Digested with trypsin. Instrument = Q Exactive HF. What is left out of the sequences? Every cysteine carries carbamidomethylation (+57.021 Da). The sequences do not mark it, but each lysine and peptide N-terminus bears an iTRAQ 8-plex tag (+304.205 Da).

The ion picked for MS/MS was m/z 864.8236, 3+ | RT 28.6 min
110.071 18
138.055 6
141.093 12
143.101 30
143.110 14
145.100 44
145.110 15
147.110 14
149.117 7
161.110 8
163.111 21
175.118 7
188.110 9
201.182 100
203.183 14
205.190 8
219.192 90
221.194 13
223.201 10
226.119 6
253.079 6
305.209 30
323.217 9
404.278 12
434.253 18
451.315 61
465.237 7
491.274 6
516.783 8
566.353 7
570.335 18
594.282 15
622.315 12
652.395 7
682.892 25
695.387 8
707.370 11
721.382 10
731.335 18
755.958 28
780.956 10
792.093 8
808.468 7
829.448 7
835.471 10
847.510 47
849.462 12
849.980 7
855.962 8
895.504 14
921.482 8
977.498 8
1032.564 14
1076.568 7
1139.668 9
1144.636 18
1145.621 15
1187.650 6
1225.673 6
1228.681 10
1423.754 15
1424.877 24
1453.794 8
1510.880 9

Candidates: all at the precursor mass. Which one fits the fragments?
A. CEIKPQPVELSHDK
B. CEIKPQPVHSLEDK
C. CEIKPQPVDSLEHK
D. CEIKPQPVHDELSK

Answer: B, CEIKPQPVHSLEDK. b and y ions that find a matching peak: 13 for A, 16 for B, 12 for C and 13 for D.

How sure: secure
Interpreted peaks: 451.315 [y1], 682.892 [b6^2+], 570.335 [b4^2+], 110.071 [imm H], 594.282 [b2], 895.504 [y5], 1032.564 [y6], 707.370 [b3], 780.956 [b8^2+], 1228.681 [y8], 1139.668 [b4], 516.783 [y6^2+], 695.387 [y3], 1453.794 [y10], 465.237 [b1], 566.353 [y2], 808.468 [y4]